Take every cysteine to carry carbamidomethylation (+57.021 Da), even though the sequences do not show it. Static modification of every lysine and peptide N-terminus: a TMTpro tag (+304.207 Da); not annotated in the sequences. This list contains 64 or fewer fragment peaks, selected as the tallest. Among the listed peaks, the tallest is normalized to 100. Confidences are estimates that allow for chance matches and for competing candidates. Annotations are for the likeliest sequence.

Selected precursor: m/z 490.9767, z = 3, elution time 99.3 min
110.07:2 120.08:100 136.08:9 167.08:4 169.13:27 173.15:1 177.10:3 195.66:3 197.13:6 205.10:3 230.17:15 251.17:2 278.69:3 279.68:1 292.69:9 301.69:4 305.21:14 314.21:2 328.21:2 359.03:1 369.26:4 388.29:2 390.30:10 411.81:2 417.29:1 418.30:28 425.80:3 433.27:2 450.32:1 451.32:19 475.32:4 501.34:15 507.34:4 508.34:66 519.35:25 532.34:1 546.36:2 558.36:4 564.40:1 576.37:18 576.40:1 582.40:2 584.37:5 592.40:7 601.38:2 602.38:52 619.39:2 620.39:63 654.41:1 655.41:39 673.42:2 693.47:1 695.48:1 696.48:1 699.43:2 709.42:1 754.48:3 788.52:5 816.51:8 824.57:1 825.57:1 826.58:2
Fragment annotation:
ion	m/z
y1	451.32
y2	508.34
y3	655.41
y3++	328.21
y4	754.48
b1	418.30
b2	519.35
b3	620.39
b5	816.51
b2-H2O	501.34
b3-H2O	602.38
b4-H2O	699.43
a1	390.30
a3	592.40
a5	788.52
int. PV-CO	169.13
int. FG-CO	177.10
int. PV	197.13
int. FG	205.10
Imm-F	120.08
cleaved tag	305.21
Rank 1: LTTPVFGK (0.99)
PTMs: only the fixed ones
Precursor mass error: -1.4 ppm
Intensity explained: 79%
Backbone bonds with an ion: 7 of 7
Protein match: Lanosterol 14-alpha demethylase (CYP51A1, Q16850)
Location: 140-147

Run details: The sample comes from Homo sapiens. The protein sample was treated with trypsin for digestion. Note that the data were acquired on Orbitrap Exploris 480 with HCD fragmentation.